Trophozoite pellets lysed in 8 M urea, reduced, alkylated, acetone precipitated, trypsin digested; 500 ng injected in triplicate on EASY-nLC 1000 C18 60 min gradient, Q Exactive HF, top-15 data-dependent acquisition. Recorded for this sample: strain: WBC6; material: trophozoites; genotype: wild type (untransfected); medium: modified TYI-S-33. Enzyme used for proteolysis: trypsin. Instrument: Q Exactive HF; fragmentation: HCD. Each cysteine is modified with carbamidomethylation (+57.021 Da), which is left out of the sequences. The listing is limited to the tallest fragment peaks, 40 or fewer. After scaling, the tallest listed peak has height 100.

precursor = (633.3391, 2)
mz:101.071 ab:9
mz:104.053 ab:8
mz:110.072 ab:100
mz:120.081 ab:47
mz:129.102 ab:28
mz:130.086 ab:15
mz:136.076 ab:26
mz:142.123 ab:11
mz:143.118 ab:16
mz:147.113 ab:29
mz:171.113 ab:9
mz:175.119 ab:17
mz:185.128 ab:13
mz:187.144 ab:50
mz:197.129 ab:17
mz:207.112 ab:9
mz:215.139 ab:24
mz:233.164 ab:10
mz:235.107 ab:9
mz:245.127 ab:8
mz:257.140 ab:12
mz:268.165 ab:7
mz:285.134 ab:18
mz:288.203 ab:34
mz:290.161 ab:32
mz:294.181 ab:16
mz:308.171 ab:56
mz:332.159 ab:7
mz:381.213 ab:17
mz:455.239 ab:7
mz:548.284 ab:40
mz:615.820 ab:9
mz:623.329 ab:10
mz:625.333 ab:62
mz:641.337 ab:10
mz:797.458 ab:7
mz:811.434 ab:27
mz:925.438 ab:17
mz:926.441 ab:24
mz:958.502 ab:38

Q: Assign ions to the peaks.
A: y1 (147.113), y2 (294.181), y3 (381.213), y5 (625.333), y7 (811.434), y8 (958.502), y9++ (548.284), b2 (171.113), b3 (308.171), b4 (455.239), b6 (641.337), y1-H2O (129.102), y1-NH3 (130.086), b3-H2O (290.161), b6-H2O (623.329), a2 (143.118), int(VP) (197.129), int(FS-CO) (207.112), int(FS) (235.107), int(PF) (245.127), int(HF-CO) (257.140), int(HF) (285.134), int(PFS) (332.159), imm(H) (110.072), imm(F) (120.081)

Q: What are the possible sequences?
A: GLHFSVPFSFK (0.99)

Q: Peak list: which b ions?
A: b2, b3, b4 and b6.

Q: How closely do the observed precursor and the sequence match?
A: Referenced to the computed m/z of 633.3375, the error is +2.5 ppm.

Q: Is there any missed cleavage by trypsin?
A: It has none.